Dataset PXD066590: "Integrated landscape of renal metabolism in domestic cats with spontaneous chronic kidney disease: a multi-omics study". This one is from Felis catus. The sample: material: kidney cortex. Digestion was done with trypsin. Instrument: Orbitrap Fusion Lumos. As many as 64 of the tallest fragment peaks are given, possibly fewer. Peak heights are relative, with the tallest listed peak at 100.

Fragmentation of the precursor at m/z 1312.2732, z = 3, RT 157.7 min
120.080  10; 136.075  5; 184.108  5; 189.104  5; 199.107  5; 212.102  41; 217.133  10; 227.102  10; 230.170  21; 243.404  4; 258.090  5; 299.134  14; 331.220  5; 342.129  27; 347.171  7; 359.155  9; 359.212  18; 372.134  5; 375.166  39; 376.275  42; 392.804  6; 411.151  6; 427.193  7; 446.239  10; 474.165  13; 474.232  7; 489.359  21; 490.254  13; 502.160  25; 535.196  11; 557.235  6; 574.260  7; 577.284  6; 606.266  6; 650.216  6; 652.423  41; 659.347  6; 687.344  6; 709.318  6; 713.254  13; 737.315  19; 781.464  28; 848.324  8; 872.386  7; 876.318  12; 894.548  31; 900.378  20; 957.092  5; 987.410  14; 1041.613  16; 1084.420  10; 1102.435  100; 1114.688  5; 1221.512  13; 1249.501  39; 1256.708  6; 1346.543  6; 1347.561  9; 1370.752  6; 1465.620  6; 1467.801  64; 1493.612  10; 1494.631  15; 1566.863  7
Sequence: (tmt)-EMSC(cam)YSDFPFPEDC(cam)PNYVPNSQFLEYLK(tmt)
Posterior probability: 99%
Calculated mass: 3933.7982 Da; Precursor mass error: -0.1 ppm; Bond coverage: 19 of 27; Protein: Dimethylaniline monooxygenase [N-oxide-forming] (FMO1, A0ABI7WAA9)
Fragment matches: 120.080 = F immonium | 136.075 = Y immonium | 184.108 = int. PN-CO | 199.107 = int. PE-CO | 212.102 = int. PN | 227.102 = int. PE | 230.170 = tag ion | 258.090 = int. C(cam)P | 299.134 = int. PNS | 331.220 = a1 | 342.129 = int. PED | 359.212 = b1 | 372.134 = int. C(cam)PN | 375.166 = int. PNY | 376.275 = y1 | 427.193 = int. PNSQ | 474.232 = int. PNYV | 489.359 = y2 | 490.254 = b2 | 502.160 = int. PEDC(cam) | 535.196 = int. C(cam)PNY | 574.260 = int. PNSQF | 577.284 = b3 | 652.423 = y3 | 687.344 = int. PNSQFL | 709.318 = a4 | 713.254 = int. PEDC(cam)PN | 737.315 = b4 | 781.464 = y4 | 872.386 = a5 | 894.548 = y5 | 900.378 = b5 | 987.410 = b6 | 1041.613 = y6 | 1084.420 = b7-H2O | 1102.435 = b7 | 1221.512 = a8 | 1249.501 = b8 | 1256.708 = y8 | 1370.752 = y9 | 1467.801 = y10 | 1493.612 = b10 | 1566.863 = y11